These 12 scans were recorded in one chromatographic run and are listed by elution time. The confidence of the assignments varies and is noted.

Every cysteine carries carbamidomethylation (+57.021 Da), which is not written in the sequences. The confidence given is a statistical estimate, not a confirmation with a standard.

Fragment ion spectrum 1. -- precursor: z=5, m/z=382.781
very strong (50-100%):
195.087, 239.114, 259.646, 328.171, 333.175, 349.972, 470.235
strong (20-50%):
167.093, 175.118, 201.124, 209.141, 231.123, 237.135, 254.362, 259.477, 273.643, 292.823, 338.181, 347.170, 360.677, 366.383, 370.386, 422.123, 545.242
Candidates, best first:
1) THVAHM(+15.99)KHGDFYHGEK 90%
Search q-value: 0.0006
Species: Cupriavidus metallidurans
Ions assigned: 239.114 -> b2+, 333.175 -> y3+, 470.235 -> y4+, 338.181 -> b3+, 167.093 -> y3++, 273.643 -> b5++, 545.242 -> y9++

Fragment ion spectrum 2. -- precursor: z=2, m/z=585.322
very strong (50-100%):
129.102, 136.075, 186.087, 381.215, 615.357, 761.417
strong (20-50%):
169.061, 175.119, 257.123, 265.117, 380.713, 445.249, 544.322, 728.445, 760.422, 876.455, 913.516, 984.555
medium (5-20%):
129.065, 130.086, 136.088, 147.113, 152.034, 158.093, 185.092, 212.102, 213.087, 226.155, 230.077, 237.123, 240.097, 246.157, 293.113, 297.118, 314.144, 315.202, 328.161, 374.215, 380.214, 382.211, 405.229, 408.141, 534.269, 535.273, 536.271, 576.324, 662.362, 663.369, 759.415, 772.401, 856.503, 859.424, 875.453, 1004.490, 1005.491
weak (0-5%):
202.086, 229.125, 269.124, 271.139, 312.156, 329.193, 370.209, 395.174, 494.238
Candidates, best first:
1) GQAGQIAVAGAAR 99%
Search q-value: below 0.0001
Species: Cupriavidus metallidurans
Ions assigned: 615.357 -> y7+, 186.087 -> b2+, 728.445 -> y8+, 984.555 -> y11+, 913.516 -> y10+, 445.249 -> y5+, 169.061 -> b2-NH3+, 257.123 -> b3+, 175.119 -> y1+, 544.322 -> y6+, 856.503 -> y9+, 374.215 -> y4+, 576.324 -> p-H2O++, 158.093 -> a2+, 240.097 -> b3-NH3+, 314.144 -> b4+, 297.118 -> b4-NH3+, 246.157 -> y2+, 370.209 -> internal AGQI, 271.139 -> internal AGAA

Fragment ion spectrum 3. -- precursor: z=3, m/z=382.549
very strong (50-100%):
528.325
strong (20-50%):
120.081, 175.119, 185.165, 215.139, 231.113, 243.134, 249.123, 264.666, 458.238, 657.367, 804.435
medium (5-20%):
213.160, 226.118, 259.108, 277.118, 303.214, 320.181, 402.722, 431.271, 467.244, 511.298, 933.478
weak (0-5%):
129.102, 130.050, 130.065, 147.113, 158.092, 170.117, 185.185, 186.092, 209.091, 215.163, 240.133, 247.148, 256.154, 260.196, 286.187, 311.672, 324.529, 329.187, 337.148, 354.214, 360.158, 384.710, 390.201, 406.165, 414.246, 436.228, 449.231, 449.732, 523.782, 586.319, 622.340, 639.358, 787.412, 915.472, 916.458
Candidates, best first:
1) VLEFEPQKR 99%
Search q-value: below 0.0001
Species: Cupriavidus metallidurans
Ions assigned: 528.325 -> y4+, 185.165 -> a2+, 804.435 -> y6+, 249.123 -> internal EF-CO, 264.666 -> y4++, 215.139 -> internal LE-CO, 657.367 -> y5+, 243.134 -> internal LE, 120.081 -> immonium F, 175.119 -> y1+, 458.238 -> y7-H2O++, 277.118 -> internal EF, 320.181 -> y5-H2O++, 933.478 -> y7+, 259.108 -> internal EF-H2O, 402.722 -> y6++, 511.298 -> y4-NH3+, 213.160 -> b2+, 467.244 -> y7++, 431.271 -> y3+, 226.118 -> internal PQ, 303.214 -> y2+, 523.782 -> y8++, 639.358 -> y5-H2O+, 414.246 -> y3-NH3+, 354.214 -> internal PQK, 286.187 -> y2-NH3+, 390.201 -> internal LEF, 916.458 -> y7-NH3+, 158.092 -> y1-NH3+, 787.412 -> y6-NH3+, 915.472 -> y7-H2O+, 329.187 -> y5++, 256.154 -> y4-NH3++

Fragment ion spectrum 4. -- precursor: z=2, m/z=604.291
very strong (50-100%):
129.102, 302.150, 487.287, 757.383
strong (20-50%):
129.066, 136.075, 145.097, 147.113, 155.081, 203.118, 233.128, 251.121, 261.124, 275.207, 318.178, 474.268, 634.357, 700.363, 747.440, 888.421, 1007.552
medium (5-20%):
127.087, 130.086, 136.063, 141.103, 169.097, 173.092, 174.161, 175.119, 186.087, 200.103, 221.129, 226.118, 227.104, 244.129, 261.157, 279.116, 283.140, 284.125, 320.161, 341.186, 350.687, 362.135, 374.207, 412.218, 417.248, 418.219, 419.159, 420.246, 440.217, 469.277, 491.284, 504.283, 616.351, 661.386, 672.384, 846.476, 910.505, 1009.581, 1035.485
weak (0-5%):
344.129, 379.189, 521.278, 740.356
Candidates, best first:
1) ATFMGPEGVGNK 99%
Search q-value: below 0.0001
Species: Cupriavidus metallidurans
Ions assigned: 757.383 -> y8+, 129.102 -> y1-H2O+, 302.150 -> b3-H2O+, 700.363 -> y7+, 155.081 -> b2-H2O+, 888.421 -> y9+, 147.113 -> y1+, 318.178 -> y3+, 474.268 -> y5+, 145.097 -> a2+, 173.092 -> b2+, 1035.485 -> y10+, 320.161 -> b3+, 261.157 -> y2+, 130.086 -> y1-NH3+, 417.248 -> y4+, 284.125 -> internal GPE, 440.217 -> internal PEGVG, 244.129 -> y2-NH3+, 350.687 -> y7++, 740.356 -> y8-NH3+

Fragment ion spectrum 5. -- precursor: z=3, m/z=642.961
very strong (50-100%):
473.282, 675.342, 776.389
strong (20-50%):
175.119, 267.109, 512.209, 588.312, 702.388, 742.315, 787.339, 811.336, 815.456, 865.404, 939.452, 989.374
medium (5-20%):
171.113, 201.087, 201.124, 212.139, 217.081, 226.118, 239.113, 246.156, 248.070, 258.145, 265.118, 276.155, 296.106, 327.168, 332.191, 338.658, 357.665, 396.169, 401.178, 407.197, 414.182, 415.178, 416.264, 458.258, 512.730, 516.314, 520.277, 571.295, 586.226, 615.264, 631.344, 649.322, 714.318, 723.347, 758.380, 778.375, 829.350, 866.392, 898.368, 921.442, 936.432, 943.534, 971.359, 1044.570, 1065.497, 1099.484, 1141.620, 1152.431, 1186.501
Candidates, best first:
1) EKM(+15.99)VESAAEASEELMEK 90%
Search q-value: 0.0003
Species: Cupriavidus metallidurans
Ions assigned: 865.404 -> y7+, 407.197 -> y3+, 936.432 -> y8+, 778.375 -> y6+, 649.322 -> y5+, 276.155 -> y2+, 1065.497 -> y9+, 258.145 -> b2+, 520.277 -> y4+

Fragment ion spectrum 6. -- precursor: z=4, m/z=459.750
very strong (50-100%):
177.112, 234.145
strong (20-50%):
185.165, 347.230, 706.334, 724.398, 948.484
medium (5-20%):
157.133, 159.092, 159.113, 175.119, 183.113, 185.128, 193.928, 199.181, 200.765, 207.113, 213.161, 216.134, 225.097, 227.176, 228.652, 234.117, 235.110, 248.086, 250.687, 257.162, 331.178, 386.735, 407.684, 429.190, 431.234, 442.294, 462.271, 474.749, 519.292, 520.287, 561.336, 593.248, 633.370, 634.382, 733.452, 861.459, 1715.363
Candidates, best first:
1) QKQVAFSVSHYVSTVR 90%
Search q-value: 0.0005
Species: Cupriavidus metallidurans
Ions assigned: 724.398 -> y6+, 948.484 -> y8+, 561.336 -> y5+, 175.119 -> y1+, 474.749 -> y8++, 861.459 -> y7+, 431.234 -> y7++, 462.271 -> y4+, 257.162 -> b2+

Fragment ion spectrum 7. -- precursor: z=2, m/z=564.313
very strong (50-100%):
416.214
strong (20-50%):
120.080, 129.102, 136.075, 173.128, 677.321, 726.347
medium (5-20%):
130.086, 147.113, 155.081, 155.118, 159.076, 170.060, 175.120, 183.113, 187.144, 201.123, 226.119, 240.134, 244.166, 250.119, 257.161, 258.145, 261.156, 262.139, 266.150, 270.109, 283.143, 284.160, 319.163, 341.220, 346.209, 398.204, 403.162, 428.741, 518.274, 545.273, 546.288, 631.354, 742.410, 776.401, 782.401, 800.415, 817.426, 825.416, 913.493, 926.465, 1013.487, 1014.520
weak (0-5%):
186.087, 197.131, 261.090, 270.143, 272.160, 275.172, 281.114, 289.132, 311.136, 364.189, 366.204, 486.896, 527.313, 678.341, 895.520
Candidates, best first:
1) ITGPQIAWNK 90%
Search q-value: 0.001
Species: Cupriavidus metallidurans
Ions assigned: 129.102 -> y1-H2O+, 147.113 -> y1+, 261.156 -> y2+, 187.144 -> a2+, 913.493 -> y8+, 244.166 -> a3+, 428.741 -> y7++, 130.086 -> y1-NH3+, 1014.520 -> y9+, 631.354 -> y5+, 518.274 -> y4+, 272.160 -> b3+, 197.131 -> b2-H2O+
Likely co-fragmented peptide: LSTVYFPGDK/2 at m/z 563.79, with 201.123 -> b2+, 262.139 -> y2+, 319.163 -> y3+, 416.214 -> y4+, 726.347 -> y6+, 825.416 -> y7+, 926.465 -> y8+

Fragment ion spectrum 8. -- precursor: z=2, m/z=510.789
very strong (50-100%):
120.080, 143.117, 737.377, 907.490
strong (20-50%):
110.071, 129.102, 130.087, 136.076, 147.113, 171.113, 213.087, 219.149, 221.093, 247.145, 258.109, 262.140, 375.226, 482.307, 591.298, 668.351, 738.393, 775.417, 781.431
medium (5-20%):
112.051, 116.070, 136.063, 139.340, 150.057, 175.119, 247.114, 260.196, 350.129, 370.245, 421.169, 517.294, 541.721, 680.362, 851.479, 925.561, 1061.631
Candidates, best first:
1) LGLGYEQLK 99%
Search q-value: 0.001
Species: Cupriavidus metallidurans
Ions assigned: 737.377 -> y6+, 907.490 -> y8+, 143.117 -> a2+, 136.076 -> immonium Y, 171.113 -> b2+, 147.113 -> y1+, 129.102 -> y1-H2O+, 130.087 -> y1-NH3+, 260.196 -> y2+, 517.294 -> y4+, 370.245 -> y3-H2O+, 680.362 -> y5+, 421.169 -> internal YEQ

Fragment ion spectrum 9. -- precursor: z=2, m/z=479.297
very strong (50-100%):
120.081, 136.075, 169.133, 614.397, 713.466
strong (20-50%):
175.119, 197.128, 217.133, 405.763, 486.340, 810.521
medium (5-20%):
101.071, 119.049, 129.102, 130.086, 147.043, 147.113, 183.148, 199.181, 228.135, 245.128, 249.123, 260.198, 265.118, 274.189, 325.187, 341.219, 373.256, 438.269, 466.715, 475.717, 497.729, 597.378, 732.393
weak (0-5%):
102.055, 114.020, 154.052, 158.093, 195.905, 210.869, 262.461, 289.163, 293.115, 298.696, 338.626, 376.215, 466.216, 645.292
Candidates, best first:
1) FPVQLVVR 99%
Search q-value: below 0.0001
Species: Cupriavidus metallidurans
Ions assigned: 614.397 -> y5+, 120.081 -> immonium F, 713.466 -> y6+, 169.133 -> internal PV-CO, 486.340 -> y4+, 405.763 -> y7++, 175.119 -> y1+, 810.521 -> y7+, 217.133 -> a2+, 197.128 -> internal PV, 245.128 -> b2+, 597.378 -> y5-NH3+, 373.256 -> y3+, 325.187 -> internal PVQ, 341.219 -> internal VQL, 228.135 -> internal VQ, 274.189 -> y2+, 438.269 -> internal PVQL, 101.071 -> immonium Q, 158.093 -> y1-NH3+

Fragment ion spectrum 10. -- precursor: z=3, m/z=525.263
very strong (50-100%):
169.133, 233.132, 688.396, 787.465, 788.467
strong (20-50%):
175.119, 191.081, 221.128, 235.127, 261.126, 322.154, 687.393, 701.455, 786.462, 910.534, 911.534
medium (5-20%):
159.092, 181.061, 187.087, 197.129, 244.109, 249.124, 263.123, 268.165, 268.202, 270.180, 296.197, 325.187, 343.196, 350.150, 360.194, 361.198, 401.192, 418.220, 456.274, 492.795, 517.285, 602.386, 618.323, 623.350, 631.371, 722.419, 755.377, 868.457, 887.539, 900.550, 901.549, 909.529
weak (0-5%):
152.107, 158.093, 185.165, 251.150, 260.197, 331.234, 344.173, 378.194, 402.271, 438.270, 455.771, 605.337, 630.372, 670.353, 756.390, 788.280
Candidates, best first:
1) TFVDGWLHTGDVAR 90%
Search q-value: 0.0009
Species: Cupriavidus metallidurans
Ions assigned: 221.128 -> a2+, 175.119 -> y1+, 159.092 -> immonium W, 755.377 -> y7+, 618.323 -> y6+, 868.457 -> y8+, 249.124 -> b2+, 158.093 -> y1-NH3+, 378.194 -> y7++
Likely co-fragmented peptide: M(+15.99)IVGLVGWR/2 at m/z 523.79, with 261.126 -> b2+, 360.194 -> b3+, 361.198 -> y2+, 418.220 -> y3+, 517.285 -> y4+, 630.372 -> y5+, 687.393 -> y6+, 786.462 -> y7+

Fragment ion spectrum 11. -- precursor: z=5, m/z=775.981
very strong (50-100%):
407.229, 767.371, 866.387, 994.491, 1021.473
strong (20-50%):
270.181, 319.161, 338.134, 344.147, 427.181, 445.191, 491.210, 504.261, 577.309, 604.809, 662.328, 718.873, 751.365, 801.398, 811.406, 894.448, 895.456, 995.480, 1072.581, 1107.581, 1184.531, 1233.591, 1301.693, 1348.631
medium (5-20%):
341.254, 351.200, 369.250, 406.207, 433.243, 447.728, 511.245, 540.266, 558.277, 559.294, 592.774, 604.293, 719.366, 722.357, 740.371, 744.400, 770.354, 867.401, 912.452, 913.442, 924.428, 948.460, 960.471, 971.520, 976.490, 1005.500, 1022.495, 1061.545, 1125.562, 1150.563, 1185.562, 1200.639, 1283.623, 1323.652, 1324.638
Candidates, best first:
1) AHPGLTYATAGTGTSMHLAGAM(+15.99)FSQVTQTNLTHVPYK 75%
2) AHPGLTYATAGTGTSM(+15.99)HLAGAMFSQVTQTNLTHVPYK 15%
Species: Cupriavidus metallidurans
Ions assigned for the first candidate: 407.229 -> y3+, 1301.693 -> y11+, 1072.581 -> y9+, 577.309 -> b6+, 811.406 -> b8+, 894.448 -> b9-H2O+, 948.460 -> b20++, 740.371 -> b7+, 722.357 -> b7-H2O+, 447.728 -> b9-H2O++, 1022.495 -> y29+++, 912.452 -> b9+, 559.294 -> b6-H2O+, 1200.639 -> y10+, 406.207 -> b8++, 744.400 -> y6+, 971.520 -> y8+

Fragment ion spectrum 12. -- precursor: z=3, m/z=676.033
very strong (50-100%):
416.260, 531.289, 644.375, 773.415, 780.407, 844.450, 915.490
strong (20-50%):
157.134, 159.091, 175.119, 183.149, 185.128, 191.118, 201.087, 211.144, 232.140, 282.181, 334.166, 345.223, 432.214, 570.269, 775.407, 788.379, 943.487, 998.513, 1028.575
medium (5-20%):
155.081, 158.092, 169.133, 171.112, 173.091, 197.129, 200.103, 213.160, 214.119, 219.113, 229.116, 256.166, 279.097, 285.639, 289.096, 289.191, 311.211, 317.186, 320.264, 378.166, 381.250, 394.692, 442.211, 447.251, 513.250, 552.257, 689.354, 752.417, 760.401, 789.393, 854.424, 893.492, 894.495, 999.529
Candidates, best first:
1) FAPIACAGPLLAAEIDALGR 99%
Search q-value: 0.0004
Species: Cupriavidus metallidurans
Ions assigned: 844.450 -> y8+, 531.289 -> y5+, 915.490 -> y9+, 644.375 -> y6+, 773.415 -> y7+, 416.260 -> y4+, 570.269 -> internal PIACAG, 175.119 -> y1+, 788.379 -> b8+, 183.149 -> internal PI-CO, 157.134 -> internal IA-CO, 185.128 -> internal IA, 998.513 -> b10+, 1028.575 -> y10+, 282.181 -> internal API, 191.118 -> a2+, 211.144 -> internal PI, 201.087 -> internal AE, 232.140 -> y2+, 345.223 -> y3+, 219.113 -> b2+, 173.091 -> internal AE-CO, 158.092 -> y1-NH3+, 442.211 -> internal PIAC, 513.250 -> internal PIACA, 171.112 -> internal LG, 256.166 -> internal LAA, 229.116 -> internal ID, 381.250 -> internal GPLL, 155.081 -> internal GP, 289.096 -> internal CAG

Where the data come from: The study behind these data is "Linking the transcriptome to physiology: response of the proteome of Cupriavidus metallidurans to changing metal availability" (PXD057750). The sample was obtained from Cupriavidus metallidurans CH34. Sample conditions: medium: Tris-buffered mineral salt medium with sodium gluconate. The proteins underwent trypsin digestion. Mass spectrometer Orbitrap Exploris 480, fragmentation HCD.